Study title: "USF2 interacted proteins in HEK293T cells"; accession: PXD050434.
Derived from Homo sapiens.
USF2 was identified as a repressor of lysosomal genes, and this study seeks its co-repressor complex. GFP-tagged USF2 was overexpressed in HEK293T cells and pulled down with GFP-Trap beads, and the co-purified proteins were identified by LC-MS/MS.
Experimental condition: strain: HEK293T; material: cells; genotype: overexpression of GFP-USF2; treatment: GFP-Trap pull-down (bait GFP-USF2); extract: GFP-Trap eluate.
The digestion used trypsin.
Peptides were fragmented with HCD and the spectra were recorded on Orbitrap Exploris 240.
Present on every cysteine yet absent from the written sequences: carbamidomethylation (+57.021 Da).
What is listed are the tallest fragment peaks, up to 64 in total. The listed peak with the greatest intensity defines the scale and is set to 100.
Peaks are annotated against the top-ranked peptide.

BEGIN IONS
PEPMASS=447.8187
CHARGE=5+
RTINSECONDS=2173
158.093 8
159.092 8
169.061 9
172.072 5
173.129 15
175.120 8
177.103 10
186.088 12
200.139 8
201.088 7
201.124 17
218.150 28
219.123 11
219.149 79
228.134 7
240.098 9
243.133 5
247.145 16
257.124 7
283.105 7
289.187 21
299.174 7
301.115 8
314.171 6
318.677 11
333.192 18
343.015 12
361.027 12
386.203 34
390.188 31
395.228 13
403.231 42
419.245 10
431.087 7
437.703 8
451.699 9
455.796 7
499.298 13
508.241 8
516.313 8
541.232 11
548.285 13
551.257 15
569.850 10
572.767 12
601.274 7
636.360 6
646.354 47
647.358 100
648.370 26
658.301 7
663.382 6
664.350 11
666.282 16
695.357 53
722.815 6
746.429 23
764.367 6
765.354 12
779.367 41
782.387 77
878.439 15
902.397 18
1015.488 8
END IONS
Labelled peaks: -
Proposed sequence: no confident match
Precursor neutral mass: 2234.057 Da